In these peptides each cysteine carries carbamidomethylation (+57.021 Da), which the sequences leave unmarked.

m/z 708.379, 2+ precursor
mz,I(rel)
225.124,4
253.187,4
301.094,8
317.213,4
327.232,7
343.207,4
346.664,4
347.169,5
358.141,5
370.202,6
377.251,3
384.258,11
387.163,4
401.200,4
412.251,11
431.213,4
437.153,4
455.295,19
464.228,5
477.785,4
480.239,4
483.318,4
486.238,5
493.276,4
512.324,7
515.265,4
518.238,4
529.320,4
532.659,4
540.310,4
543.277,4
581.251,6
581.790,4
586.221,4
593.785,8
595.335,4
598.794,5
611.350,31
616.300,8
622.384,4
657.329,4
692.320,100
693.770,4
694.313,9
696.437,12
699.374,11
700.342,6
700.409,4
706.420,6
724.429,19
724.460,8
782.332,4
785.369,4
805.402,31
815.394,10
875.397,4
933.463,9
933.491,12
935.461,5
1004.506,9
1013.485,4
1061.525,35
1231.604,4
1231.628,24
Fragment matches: 464.23 (y4+), 692.32 (y6+ +PM), 805.40 (y7+ +L), 933.46 (y8+ +Q), 1004.51 (y9+ +A), 1061.53 (y10+ +G), 1231.63 (y12+ +GL), 412.25 (b5+), 611.35 (b7+ +AQ), 724.43 (b8+ +L), 706.42 (b8-H2O+), 384.26 (a5+), 696.44 (a8+), 699.37 (precursor-H2O++)
Putative peptide: LAGLGAQLPMGTMR [99%]
Molecular formula: C60H106N18O17S2
Monoisotopic mass: 1414.7425 Da
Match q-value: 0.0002
Organism: Caulobacter vibrioides
Observed mass: 1414.743 Da

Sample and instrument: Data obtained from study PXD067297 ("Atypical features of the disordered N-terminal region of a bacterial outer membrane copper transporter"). Sample: Caulobacter vibrioides NA1000. Sample conditions: strain: NA1000; medium: PYE. Proteolysis was carried out with trypsin. MS instrument: timsTOF Pro.